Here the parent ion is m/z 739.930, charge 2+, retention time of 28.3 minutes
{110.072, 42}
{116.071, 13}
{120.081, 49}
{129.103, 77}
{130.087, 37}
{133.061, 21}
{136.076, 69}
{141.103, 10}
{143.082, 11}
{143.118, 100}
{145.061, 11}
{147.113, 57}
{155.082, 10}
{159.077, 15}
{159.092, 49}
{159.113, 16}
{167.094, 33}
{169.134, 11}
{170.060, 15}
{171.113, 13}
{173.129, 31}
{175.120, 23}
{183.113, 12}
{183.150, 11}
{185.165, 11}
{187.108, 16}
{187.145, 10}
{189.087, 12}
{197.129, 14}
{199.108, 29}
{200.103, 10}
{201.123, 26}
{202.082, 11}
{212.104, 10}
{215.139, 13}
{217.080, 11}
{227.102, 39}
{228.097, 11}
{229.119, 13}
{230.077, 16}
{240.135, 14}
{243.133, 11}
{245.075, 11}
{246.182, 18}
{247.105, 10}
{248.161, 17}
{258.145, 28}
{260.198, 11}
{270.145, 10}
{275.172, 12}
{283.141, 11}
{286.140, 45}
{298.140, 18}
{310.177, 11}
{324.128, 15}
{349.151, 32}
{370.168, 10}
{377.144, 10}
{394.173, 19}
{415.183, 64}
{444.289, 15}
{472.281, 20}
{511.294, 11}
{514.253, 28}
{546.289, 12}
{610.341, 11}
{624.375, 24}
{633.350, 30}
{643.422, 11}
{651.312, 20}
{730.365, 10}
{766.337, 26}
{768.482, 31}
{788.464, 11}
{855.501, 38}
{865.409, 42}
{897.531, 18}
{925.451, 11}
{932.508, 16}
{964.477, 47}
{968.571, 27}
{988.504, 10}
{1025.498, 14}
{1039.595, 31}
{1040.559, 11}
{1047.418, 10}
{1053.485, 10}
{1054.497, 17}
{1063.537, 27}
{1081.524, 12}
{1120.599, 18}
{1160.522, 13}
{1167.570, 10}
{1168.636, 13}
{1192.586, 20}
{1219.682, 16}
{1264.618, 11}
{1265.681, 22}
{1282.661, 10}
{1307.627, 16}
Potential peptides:
- KPDGILPN[+0.9840]GLNVIK: 50%
Marked peaks: 129.103 -> y1-H2O | 130.087 -> y1-NH3 | 147.113 -> y1 | 260.198 -> y2 | 511.294 -> b5 | 610.341 -> b12++ | 624.375 -> b6 | 643.422 -> y6 | 855.501 -> y8 | 968.571 -> y9 | 1120.599 -> b11 | 1219.682 -> b12

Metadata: Sample origin: Saccharomyces cerevisiae. Sample conditions: material: affinity-purified protein complexes from cell lysate; medium: YPD rich medium; time: grown to OD600 1.0; extract: anti-FLAG or IgG bead affinity purification, on-bead trypsin digest. Protein cleavage by trypsin. Spectra from Q Exactive HF, fragmentation method HCD.